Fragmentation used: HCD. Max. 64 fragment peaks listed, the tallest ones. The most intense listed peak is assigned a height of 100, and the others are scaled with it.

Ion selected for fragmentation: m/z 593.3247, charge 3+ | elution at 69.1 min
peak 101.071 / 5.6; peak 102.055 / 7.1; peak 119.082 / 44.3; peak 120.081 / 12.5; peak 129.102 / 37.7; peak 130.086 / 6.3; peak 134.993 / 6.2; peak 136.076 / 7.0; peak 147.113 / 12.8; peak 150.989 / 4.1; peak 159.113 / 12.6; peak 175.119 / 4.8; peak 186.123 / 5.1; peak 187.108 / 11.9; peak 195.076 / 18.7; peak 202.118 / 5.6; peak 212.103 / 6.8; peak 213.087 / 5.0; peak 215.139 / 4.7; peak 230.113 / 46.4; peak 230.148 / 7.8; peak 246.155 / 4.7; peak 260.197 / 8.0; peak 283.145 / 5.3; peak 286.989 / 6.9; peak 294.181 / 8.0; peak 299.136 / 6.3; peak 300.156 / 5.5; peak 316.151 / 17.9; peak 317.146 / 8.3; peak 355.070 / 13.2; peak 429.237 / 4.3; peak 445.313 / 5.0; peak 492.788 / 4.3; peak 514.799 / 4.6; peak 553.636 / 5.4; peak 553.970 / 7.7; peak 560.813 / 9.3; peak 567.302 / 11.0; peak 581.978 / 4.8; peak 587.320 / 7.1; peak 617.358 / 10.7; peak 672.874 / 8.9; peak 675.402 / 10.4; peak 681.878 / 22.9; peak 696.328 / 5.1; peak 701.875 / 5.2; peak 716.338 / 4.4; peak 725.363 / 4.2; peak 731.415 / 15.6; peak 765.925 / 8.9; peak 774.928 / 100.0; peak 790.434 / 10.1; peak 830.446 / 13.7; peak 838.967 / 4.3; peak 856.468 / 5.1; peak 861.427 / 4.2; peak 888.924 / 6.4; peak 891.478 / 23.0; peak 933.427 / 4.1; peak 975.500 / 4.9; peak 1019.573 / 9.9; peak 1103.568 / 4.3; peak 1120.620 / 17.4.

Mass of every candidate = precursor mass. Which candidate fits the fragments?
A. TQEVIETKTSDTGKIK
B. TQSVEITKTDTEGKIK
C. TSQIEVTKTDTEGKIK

Answer: B

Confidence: very high
Explained peaks: 774.928 -> y14^2 | 230.113 -> b2 | 129.102 -> y1-H2O | 891.478 -> y8 | 681.878 -> y12^2 | 316.151 -> SVE internal | 1120.620 -> y10 | 731.415 -> y13^2 | 830.446 -> y15-NH3^2 | 147.113 -> y1 | 159.113 -> SV-CO internal | 187.108 -> SV internal | 617.358 -> y11^2 | 675.402 -> y6 | 790.434 -> y7 | 1019.573 -> y9 | 560.813 -> y10^2 | 765.925 -> y14-H2O^2 | 672.874 -> y12-H2O^2 | 317.146 -> b3 | 260.197 -> y2 | 587.320 -> precursor-H2O^3 | 102.055 -> imm E | 212.103 -> b2-H2O | 299.136 -> b3-H2O | 130.086 -> y1-NH3 | 202.118 -> a2 | 101.071 -> imm Q | 186.123 -> GK internal | 213.087 -> b2-NH3 | 445.313 -> y4 | 215.139 -> IT internal | 429.237 -> SVEI internal | 1103.568 -> b10